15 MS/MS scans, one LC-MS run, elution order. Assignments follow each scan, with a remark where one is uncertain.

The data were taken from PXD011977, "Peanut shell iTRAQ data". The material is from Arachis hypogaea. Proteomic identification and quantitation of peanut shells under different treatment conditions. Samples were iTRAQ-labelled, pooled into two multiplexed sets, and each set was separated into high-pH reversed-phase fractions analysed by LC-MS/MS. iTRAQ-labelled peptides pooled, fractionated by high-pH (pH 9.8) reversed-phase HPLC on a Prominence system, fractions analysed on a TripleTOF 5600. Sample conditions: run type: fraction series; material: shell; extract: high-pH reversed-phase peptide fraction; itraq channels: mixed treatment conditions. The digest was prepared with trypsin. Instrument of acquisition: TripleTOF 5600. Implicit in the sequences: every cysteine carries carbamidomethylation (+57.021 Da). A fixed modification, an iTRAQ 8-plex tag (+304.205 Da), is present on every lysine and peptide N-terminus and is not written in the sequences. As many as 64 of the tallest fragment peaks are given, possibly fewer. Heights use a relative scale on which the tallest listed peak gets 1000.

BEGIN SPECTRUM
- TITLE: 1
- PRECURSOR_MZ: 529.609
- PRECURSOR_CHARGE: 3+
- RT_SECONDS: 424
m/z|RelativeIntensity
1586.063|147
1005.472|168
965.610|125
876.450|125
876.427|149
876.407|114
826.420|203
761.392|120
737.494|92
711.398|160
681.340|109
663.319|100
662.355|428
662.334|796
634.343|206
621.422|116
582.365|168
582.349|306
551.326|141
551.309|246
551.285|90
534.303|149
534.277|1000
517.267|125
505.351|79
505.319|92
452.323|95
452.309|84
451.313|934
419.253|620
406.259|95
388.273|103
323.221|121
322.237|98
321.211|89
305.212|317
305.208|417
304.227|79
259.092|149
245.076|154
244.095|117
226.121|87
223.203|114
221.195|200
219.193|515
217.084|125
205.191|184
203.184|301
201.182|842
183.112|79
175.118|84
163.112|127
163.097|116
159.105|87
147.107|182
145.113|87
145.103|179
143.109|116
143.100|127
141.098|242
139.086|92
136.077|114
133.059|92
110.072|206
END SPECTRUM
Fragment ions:
m/z 305.208: cleaved tag
m/z 419.253: b1
m/z 451.313: y1
m/z 452.309: y1+i
m/z 452.323: y1+i
m/z 534.277: b2
m/z 582.349: y2
m/z 634.343: a3
m/z 662.334: b3
m/z 711.398: y3
m/z 761.392: b4
m/z 826.420: y4
m/z 876.427: b5
m/z 1005.472: b6
Shortlist:
* NDQVDEMK - very high
Chemical formula: C52[13C]14H111N17[15N]2O23S; Calculated monoisotopic mass: 1585.8231 Da; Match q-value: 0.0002; Species: Arachis hypogaea

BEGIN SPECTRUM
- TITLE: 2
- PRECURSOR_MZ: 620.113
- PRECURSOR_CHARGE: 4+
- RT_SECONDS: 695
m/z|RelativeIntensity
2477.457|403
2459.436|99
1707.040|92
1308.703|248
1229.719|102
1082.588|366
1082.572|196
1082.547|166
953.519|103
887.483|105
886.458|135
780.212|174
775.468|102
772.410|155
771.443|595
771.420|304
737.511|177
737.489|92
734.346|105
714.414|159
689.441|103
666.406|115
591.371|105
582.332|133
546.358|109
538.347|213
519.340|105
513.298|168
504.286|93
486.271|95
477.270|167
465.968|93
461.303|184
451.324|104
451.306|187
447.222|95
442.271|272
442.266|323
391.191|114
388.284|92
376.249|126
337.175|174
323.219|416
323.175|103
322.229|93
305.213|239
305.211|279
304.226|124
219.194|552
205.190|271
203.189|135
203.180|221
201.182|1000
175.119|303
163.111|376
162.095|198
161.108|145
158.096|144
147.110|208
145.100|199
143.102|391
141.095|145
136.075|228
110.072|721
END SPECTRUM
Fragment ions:
m/z 158.096: y1-NH3
m/z 175.119: y1
m/z 305.213: cleaved tag
m/z 391.191: y3
m/z 465.968: b4^3
m/z 486.271: y4-H2O
m/z 504.286: y4
m/z 689.441: b4-H2O^2
m/z 714.414: y6
m/z 737.511: b1
m/z 771.443: y7
m/z 886.458: y8
m/z 1082.588: y10
m/z 1308.703: y12
m/z 1707.040: b7
m/z 2477.457: precursor
Shortlist:
* KKPEPVDGPLLSER - very high
Chemical formula: C90[13C]21H189N28[15N]3O31; Calculated monoisotopic mass: 2476.4781 Da; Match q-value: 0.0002

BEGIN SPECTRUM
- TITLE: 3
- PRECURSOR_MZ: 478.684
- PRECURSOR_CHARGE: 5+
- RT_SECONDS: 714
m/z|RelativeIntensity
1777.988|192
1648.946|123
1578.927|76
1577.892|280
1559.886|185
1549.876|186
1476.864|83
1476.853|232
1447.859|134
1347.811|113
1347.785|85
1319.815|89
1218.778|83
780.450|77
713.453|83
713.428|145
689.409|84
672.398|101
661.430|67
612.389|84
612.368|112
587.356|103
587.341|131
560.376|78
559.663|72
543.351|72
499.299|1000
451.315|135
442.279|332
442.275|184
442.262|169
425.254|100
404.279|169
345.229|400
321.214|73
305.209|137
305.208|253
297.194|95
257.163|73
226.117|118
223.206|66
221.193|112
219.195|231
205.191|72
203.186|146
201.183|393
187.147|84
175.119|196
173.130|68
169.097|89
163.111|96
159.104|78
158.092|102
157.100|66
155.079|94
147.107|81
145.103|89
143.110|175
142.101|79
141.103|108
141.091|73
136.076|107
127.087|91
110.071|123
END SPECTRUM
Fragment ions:
m/z 127.087: internal GP-CO
m/z 141.103: internal PA-CO
m/z 155.079: internal GP
m/z 158.092: y1-NH3
m/z 169.097: internal PA
m/z 175.119: y1
m/z 226.117: internal GPA
m/z 257.163: y2-NH3
m/z 305.209: cleaved tag
m/z 345.229: y3
m/z 404.279: b1
m/z 425.254: y4-NH3
m/z 442.279: y4
m/z 499.299: y5
m/z 543.351: b2-NH3
m/z 559.663: b9^3
m/z 560.376: b2
m/z 612.389: y6
m/z 661.430: a3
m/z 672.398: b3-NH3
m/z 689.409: b3
m/z 713.428: y7
m/z 780.450: b8-H2O^2
m/z 1218.778: b5
m/z 1319.815: a6
m/z 1347.811: b6
m/z 1476.864: b7
m/z 1559.886: b8-H2O
m/z 1577.892: b8
m/z 1777.988: b10
Shortlist:
* VREPKEETVTLGPAVR - very high
Chemical formula: C91[13C]14H181N29[15N]2O31; Calculated monoisotopic mass: 2388.3950 Da; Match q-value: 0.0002; Species: Arachis hypogaea

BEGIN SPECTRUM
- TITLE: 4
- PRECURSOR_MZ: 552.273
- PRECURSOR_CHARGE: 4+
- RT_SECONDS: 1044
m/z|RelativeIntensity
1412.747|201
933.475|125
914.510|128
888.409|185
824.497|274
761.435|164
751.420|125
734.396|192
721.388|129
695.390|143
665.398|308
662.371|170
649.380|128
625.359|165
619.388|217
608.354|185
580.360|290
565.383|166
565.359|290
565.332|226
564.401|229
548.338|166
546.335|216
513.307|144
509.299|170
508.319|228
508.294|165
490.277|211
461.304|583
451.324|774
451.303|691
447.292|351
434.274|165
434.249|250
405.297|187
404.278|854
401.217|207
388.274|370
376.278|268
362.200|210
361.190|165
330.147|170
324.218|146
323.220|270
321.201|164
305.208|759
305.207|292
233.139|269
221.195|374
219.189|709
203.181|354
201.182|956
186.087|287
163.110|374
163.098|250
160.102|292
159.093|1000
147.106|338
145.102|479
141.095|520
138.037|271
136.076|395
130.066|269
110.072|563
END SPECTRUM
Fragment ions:
m/z 159.093: imm(W)
m/z 186.087: internal GGA
m/z 305.208: cleaved tag
m/z 376.278: a1
m/z 404.278: b1
m/z 451.324: y1
m/z 461.304: b2
m/z 548.338: y2-NH3
m/z 565.359: y2
m/z 580.360: a3
m/z 608.354: b3
m/z 665.398: b4
m/z 734.396: b5-H2O
m/z 751.420: y3
Shortlist:
* VGFGSSGGADSDNWNK - high
Chemical formula: C81[13C]14H144N26[15N]2O32; Calculated monoisotopic mass: 2205.0912 Da; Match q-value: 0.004

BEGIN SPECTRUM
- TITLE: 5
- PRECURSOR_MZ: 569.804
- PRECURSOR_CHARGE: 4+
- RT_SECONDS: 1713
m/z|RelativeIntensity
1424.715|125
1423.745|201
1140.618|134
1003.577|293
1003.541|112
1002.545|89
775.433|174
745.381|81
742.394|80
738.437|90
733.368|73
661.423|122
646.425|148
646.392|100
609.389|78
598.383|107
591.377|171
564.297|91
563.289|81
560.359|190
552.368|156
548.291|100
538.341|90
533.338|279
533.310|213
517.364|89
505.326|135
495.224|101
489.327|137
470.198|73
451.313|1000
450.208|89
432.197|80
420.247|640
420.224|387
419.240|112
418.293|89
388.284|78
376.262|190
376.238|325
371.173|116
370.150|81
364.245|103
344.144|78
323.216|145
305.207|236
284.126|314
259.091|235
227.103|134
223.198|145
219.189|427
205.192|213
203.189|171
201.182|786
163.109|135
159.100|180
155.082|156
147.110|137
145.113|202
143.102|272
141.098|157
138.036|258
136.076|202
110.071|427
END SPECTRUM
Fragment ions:
m/z 110.071: imm(H)
m/z 284.126: internal PEG
m/z 305.207: y3^2
m/z 420.247: b1
m/z 451.313: y1
m/z 495.224: internal EIDH
m/z 505.326: a2
m/z 533.310: b2
m/z 552.368: y2
m/z 591.377: y3-H2O
m/z 609.389: y3
m/z 646.392: b3
m/z 738.437: y4-H2O
m/z 742.394: y11-H2O^2
m/z 775.433: b4
m/z 1003.577: b6
m/z 1140.618: b7
m/z 1423.745: b10
Shortlist:
* DILEIDHPEGPFGTK - very high
Chemical formula: C89[13C]14H162N24[15N]2O31; Calculated monoisotopic mass: 2275.2310 Da; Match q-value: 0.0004

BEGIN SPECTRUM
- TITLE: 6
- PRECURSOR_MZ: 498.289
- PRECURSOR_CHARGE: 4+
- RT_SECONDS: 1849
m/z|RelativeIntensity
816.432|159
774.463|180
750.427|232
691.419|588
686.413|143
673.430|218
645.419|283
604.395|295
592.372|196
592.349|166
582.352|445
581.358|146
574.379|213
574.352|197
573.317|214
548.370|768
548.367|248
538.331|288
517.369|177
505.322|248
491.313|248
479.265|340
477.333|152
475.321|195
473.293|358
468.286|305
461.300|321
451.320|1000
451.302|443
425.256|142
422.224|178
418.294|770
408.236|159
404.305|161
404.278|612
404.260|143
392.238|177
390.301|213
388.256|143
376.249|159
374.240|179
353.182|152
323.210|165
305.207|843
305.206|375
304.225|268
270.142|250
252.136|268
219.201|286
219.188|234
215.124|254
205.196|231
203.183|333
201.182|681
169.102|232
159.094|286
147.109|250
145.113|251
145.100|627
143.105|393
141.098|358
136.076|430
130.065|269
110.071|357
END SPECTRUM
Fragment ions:
m/z 252.136: internal TPA-H2O
m/z 270.142: internal TPA
m/z 305.207: cleaved tag
m/z 404.278: b1
m/z 451.320: y1
m/z 473.293: b2-H2O
m/z 491.313: b2
m/z 574.352: b3-H2O
m/z 582.352: y2
m/z 592.372: b3
m/z 673.430: b4-H2O
m/z 691.419: b4
m/z 750.427: y11^2
m/z 774.463: b5-H2O
m/z 816.432: y4
Shortlist:
* VSTVTPATISFMK - very high
Chemical formula: C76[13C]14H152N20[15N]2O25S; Calculated monoisotopic mass: 1989.1430 Da; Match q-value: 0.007

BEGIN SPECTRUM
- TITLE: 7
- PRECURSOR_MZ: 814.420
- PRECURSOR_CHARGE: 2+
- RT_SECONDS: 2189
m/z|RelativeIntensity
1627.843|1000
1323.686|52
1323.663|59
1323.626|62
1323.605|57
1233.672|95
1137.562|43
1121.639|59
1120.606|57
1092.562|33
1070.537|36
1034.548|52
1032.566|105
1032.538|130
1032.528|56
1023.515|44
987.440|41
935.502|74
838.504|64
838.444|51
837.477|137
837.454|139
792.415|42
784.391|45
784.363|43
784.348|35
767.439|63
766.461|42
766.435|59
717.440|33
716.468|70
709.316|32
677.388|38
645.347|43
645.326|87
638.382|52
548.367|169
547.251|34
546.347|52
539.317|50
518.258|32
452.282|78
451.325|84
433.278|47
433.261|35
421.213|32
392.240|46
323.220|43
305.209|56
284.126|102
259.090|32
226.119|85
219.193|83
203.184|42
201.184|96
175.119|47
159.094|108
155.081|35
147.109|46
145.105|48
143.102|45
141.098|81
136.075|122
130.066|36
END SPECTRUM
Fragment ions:
m/z 175.119: y1
m/z 305.209: cleaved tag
m/z 392.240: b1
m/z 1023.515: y9
m/z 1034.548: b7-NH3
m/z 1137.562: y10
m/z 1323.626: b10-NH3
m/z 1627.843: precursor
Shortlist:
* SVNVSEMMASLR - high
Chemical formula: C60[13C]7H118N19[15N]O22S2; Calculated monoisotopic mass: 1626.8376 Da; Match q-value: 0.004

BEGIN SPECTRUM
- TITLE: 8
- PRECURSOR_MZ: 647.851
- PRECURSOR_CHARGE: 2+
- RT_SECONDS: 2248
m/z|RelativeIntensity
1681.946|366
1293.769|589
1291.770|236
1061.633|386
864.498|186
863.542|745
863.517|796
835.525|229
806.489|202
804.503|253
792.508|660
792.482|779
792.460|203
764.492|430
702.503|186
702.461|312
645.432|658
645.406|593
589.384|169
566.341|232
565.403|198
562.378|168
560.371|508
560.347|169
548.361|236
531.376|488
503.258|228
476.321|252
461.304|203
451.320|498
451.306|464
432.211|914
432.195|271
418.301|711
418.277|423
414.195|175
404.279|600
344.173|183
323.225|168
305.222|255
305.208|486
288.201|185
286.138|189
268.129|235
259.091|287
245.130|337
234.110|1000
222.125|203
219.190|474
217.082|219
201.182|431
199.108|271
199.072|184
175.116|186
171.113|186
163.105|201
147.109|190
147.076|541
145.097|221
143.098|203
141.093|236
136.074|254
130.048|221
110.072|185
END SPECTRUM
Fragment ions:
m/z 130.048: y1-NH3
m/z 147.076: y1
m/z 217.082: y2-NH3
m/z 234.110: y2
m/z 268.129: internal PTS-H2O
m/z 286.138: internal PTS
m/z 414.195: y4-H2O
m/z 418.301: b1
m/z 432.211: y4
m/z 503.258: y5
m/z 531.376: b2
m/z 645.432: b3
m/z 764.492: a4
m/z 792.482: b4
m/z 863.517: b5
m/z 1061.633: b7
Shortlist:
* LLNFAPTSQ - very high
Chemical formula: C52[13C]7H95N14[15N]O17; Calculated monoisotopic mass: 1293.7236 Da; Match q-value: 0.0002; Species: Arachis hypogaea

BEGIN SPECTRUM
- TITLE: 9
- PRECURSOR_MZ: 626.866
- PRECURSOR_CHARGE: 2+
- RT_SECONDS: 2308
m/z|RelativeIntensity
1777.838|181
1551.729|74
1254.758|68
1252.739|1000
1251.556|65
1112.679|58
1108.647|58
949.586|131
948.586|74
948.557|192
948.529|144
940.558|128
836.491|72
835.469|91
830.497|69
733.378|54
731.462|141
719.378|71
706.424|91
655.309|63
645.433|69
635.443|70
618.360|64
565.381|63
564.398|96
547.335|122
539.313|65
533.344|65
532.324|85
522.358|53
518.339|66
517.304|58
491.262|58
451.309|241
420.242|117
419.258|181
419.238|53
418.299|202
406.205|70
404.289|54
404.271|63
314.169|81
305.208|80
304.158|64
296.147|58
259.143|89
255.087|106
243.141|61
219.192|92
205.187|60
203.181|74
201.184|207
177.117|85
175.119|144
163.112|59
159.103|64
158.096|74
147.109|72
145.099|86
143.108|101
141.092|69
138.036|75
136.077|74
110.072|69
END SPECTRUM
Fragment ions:
m/z 158.096: y1-NH3
m/z 175.119: y1
m/z 259.143: y2-NH3
m/z 305.208: cleaved tag
m/z 406.205: y3-NH3
m/z 418.299: b1
m/z 547.335: b2
m/z 618.360: b3
m/z 706.424: y6
m/z 731.462: b4
m/z 835.469: y7
m/z 1252.739: precursor
Shortlist:
* IEALVFTR - very high
Chemical formula: C51[13C]7H97N14[15N]O15; Calculated monoisotopic mass: 1251.7494 Da; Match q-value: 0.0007

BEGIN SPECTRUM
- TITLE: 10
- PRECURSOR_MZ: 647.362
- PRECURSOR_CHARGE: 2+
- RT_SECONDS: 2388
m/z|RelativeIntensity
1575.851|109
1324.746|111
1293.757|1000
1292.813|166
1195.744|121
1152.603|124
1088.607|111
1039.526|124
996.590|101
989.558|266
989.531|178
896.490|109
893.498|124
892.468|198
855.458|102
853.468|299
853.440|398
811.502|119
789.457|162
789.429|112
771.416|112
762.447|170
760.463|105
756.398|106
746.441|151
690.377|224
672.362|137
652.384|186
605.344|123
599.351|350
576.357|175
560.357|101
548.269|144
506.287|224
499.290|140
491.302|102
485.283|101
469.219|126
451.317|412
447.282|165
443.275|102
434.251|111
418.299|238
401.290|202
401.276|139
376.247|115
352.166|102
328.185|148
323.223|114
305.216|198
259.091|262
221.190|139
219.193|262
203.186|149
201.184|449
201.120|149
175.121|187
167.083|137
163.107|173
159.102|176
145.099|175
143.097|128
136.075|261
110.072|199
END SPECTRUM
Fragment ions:
m/z 175.121: y1
m/z 305.216: cleaved tag
m/z 401.290: y3
m/z 499.290: y4-NH3
m/z 576.357: b3
m/z 760.463: b5-H2O
m/z 893.498: b6
m/z 1293.757: precursor
Shortlist:
* GTLMADLLR - moderate
* QASWDLLR via the M+1 peak - very low
The evidence is split between these peptides.
Looks chimeric with: SNPSVLADPSLSFFR, charge 3, m/z 647.67; its peaks: b2 506.287, b4 690.377, y6 756.398, y7 853.468, y9 1039.526, y10 1152.603

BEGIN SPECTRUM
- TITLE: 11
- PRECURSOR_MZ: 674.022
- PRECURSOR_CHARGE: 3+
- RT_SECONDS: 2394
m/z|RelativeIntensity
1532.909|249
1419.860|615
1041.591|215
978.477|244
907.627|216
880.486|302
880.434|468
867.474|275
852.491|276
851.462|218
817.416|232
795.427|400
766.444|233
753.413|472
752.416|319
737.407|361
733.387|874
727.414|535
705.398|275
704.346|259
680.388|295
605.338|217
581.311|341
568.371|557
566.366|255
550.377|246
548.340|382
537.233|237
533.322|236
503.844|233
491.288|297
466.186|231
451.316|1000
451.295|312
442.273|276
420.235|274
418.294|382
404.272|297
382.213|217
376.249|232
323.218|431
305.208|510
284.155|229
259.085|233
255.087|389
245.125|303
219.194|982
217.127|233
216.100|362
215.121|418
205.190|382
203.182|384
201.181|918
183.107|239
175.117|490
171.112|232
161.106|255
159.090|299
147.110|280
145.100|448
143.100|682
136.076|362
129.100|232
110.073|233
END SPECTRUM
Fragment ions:
m/z 159.090: imm(W)
m/z 305.208: cleaved tag
m/z 451.316: y1
m/z 491.288: b1
m/z 605.338: b3
m/z 705.398: a4
m/z 727.414: y3
m/z 733.387: b4
m/z 880.486: b5
m/z 1041.591: y6
Shortlist:
* WGGQFVTNVFEK - very high
Chemical formula: C81[13C]14H142N22[15N]2O24; Calculated monoisotopic mass: 2019.1039 Da; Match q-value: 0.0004

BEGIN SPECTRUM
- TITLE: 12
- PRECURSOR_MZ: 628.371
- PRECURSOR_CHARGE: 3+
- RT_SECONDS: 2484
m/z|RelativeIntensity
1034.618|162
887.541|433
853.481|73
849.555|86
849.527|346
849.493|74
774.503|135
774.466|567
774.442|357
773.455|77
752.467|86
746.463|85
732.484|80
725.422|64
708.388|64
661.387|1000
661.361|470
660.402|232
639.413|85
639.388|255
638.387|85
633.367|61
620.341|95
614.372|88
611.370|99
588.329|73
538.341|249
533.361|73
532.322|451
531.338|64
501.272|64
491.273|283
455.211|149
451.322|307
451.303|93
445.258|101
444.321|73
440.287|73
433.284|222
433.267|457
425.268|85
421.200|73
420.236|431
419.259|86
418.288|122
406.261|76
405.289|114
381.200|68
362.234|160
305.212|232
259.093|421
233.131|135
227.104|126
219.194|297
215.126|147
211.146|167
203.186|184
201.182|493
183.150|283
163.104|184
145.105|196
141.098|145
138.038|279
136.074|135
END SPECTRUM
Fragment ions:
m/z 305.212: cleaved tag
m/z 362.234: b1
m/z 405.289: a2
m/z 425.268: y5^2
m/z 433.267: b2
m/z 451.322: y1
m/z 532.322: b3
m/z 538.341: y2
m/z 639.388: y3
m/z 661.387: b4
m/z 746.463: a5
m/z 752.467: y4
m/z 774.466: b5
m/z 849.527: y5
m/z 887.541: b6
m/z 1034.618: b7
Shortlist:
* GAVEILFPLTSK - very high
Chemical formula: C74[13C]14H147N19[15N]2O23; Calculated monoisotopic mass: 1882.1389 Da; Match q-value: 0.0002; Species: Arachis hypogaea

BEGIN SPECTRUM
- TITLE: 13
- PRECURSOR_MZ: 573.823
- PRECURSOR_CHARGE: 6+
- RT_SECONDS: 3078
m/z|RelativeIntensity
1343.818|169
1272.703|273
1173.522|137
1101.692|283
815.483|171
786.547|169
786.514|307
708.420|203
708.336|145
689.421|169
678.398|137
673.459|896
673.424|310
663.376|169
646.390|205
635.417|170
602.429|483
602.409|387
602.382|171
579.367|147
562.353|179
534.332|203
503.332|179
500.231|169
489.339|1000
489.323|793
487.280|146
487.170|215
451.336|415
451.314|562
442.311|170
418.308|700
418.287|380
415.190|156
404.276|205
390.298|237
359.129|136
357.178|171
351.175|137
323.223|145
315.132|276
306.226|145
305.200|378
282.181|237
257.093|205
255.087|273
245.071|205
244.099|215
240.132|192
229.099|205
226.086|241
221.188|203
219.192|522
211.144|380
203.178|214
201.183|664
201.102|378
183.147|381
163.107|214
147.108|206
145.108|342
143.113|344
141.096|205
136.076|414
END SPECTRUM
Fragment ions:
m/z 282.181: internal PIA
m/z 315.132: internal ENA
m/z 357.178: internal ALGD
m/z 390.298: a1
m/z 418.287: b1
m/z 442.311: y2^2
m/z 451.314: y1
m/z 489.339: b2
m/z 602.409: b3
m/z 673.459: b4
m/z 708.420: y7^2
m/z 786.547: b5
m/z 1101.692: y4
m/z 1272.703: b10
Shortlist:
* LALALGDENAVPMPIAAAANEAFKK - high
Chemical formula: C134[13C]21H257N38[15N]3O43S; Calculated monoisotopic mass: 3436.9520 Da; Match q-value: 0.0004

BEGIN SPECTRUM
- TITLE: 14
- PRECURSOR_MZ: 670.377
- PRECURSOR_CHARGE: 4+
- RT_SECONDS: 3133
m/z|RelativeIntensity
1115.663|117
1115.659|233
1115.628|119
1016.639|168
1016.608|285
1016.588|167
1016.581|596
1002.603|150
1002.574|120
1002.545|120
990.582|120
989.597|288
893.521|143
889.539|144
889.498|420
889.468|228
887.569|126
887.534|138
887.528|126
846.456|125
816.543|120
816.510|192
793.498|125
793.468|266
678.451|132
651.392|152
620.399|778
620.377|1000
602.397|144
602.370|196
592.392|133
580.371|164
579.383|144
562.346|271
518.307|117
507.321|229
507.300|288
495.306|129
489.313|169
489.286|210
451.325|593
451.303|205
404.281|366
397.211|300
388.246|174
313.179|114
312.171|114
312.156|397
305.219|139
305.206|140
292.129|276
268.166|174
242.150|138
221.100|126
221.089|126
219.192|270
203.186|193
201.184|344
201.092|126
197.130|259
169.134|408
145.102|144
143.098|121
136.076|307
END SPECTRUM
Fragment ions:
m/z 136.076: imm(Y)
m/z 242.150: internal GAL
m/z 268.166: internal PVA
m/z 292.129: internal YGA
m/z 312.156: internal PVD
m/z 388.246: y4-H2O^2
m/z 397.211: internal PVAE
m/z 451.325: y1
m/z 489.286: b2-H2O
m/z 495.306: y6^2
m/z 507.300: b2
m/z 562.346: y2-NH3
m/z 579.383: y2
m/z 592.392: a3
m/z 602.370: b3-H2O
m/z 620.399: b3
m/z 651.392: y10^2
m/z 678.451: y3
m/z 793.468: y4
m/z 816.510: b5
m/z 887.528: y14-H2O^2
m/z 887.534: b6
m/z 893.521: precursor^3
m/z 989.597: y6
m/z 1016.588: b7
m/z 1115.659: b8
Shortlist:
* TTIPVAEVVYGALAPVDVQK - very high
Chemical formula: C109[13C]14H204N28[15N]2O35; Calculated monoisotopic mass: 2677.5516 Da; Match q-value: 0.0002; Species: Arachis hypogaea

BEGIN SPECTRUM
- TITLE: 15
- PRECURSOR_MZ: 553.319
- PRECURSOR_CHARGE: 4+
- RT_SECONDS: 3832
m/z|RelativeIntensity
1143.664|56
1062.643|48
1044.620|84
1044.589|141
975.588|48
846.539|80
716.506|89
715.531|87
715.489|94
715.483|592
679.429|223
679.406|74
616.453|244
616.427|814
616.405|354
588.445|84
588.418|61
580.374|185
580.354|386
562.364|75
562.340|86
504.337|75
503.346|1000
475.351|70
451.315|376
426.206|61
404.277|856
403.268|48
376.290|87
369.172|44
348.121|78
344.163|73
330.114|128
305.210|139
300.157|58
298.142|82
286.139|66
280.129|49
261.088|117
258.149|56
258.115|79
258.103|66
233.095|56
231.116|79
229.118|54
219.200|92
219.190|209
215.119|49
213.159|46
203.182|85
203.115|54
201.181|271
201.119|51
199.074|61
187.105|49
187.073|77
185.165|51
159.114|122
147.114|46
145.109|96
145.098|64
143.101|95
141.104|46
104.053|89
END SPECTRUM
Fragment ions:
m/z 104.053: imm(M)
m/z 159.114: internal SV-CO
m/z 185.165: internal VL-CO
m/z 187.073: internal AD
m/z 187.105: internal SV
m/z 201.119: internal VE-CO
m/z 213.159: internal VL
m/z 229.118: internal VE
m/z 231.116: internal VM
m/z 233.095: internal ME-CO
m/z 258.103: internal ADA
m/z 261.088: internal ME
m/z 286.139: internal VAD
m/z 300.157: internal DAL
m/z 305.210: cleaved tag
m/z 330.114: internal MES-H2O
m/z 348.121: internal MES
m/z 376.290: a1
m/z 404.277: b1
m/z 451.315: y1
m/z 475.351: a2
m/z 503.346: b2
m/z 562.340: y2-H2O
m/z 580.354: y2
m/z 588.445: a3
m/z 616.427: b3
m/z 679.429: y3
m/z 715.489: b4
m/z 846.539: b5
m/z 975.588: b6
m/z 1044.620: b7-H2O
m/z 1143.664: b8-H2O
Shortlist:
* VVLVMESVADALVEK - very high
Chemical formula: C85[13C]14H172N22[15N]2O29S; Calculated monoisotopic mass: 2209.2853 Da; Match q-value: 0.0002